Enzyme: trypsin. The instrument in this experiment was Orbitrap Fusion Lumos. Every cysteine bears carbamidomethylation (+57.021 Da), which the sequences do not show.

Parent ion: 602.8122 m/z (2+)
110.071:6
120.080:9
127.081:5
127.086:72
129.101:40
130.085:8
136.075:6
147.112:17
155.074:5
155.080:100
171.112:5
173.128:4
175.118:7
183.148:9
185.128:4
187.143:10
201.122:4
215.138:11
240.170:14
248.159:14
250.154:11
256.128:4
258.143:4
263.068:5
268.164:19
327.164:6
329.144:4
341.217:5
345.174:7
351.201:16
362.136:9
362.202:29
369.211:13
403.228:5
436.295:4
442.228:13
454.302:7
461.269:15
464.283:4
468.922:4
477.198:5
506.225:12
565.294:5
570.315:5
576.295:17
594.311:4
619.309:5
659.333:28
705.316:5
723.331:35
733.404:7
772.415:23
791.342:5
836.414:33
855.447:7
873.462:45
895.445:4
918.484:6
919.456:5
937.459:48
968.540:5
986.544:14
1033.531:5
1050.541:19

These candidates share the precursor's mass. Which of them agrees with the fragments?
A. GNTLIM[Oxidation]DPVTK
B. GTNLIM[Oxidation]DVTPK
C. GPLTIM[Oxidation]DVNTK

Selected: C, GPLTIM[Oxidation]DVNTK. Counting the matched b and y ions gives 2 for A, 1 for B and 12 for C.

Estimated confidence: 99%
Annotated peaks: 155.080 (b(2)); 127.086 (a(2)); 937.459 (y(8)); 873.462 (y(8)-CH4SO); 129.101 (y(1)-H2O); 723.331 (y(6)); 836.414 (y(7)); 362.202 (y(3)); 659.333 (y(6)-CH4SO); 772.415 (y(7)-CH4SO); 1050.541 (y(9)); 268.164 (b(3)); 147.112 (y(1)); 576.295 (y(5)); 351.201 (b(4)-H2O); 461.269 (y(4)); 986.544 (y(9)-CH4SO); 240.170 (a(3)); 248.159 (y(2)); 369.211 (b(4)); 215.138 (int LT); 250.154 (b(3)-H2O); 187.143 (int LT-CO); 362.136 (int M[Oxidation]DV); 130.085 (y(1)-NH3); 345.174 (y(3)-NH3); 919.456 (y(8)-H2O); 263.068 (int M[Oxidation]D); 477.198 (int TIM[Oxidation]D); 705.316 (y(6)-H2O); 565.294 (y(10)-H2O²⁺); 341.217 (a(4)); 464.283 (b(5)-H2O); 329.144 (int DVN)